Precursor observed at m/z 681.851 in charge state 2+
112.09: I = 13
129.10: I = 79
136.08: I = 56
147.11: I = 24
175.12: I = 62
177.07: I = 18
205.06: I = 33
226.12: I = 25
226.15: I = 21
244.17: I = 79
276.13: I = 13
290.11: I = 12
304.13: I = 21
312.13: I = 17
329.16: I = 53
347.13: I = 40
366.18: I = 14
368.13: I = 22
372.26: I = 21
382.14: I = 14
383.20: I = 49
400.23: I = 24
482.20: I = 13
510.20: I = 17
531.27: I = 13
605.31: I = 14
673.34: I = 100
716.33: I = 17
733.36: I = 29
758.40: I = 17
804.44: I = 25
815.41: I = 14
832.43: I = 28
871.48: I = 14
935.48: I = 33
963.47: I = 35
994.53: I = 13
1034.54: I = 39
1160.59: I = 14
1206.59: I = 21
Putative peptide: RGDYLQVMPQR [very strong]
Intensity explained: 60%
Bond coverage: 8 of 10
Observed mass: 1361.687 Da
Residues the ladder does not order: G2-D3, P9-Q10
Ions assigned:
112.09 immonium R-17
136.08 immonium Y
175.12 y1
226.12 int PQ
312.13 b3-17
329.16 b3
383.20 y3-17
400.23 y3
531.27 y4
605.31 b5
673.34 parent-17^2
716.33 b6-17
733.36 b6
758.40 y6
804.44 a7
815.41 b7-17
832.43 b7
871.48 y7
935.48 a8
963.47 b8
1034.54 y8
1206.59 y10

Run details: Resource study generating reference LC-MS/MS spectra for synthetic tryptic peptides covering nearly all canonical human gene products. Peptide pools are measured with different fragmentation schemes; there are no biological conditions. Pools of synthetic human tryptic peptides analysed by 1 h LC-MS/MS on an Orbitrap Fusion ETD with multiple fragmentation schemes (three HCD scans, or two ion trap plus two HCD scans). Sample conditions: run type: standard. The spectra were recorded with HCD fragmentation. Material: synthetic peptides.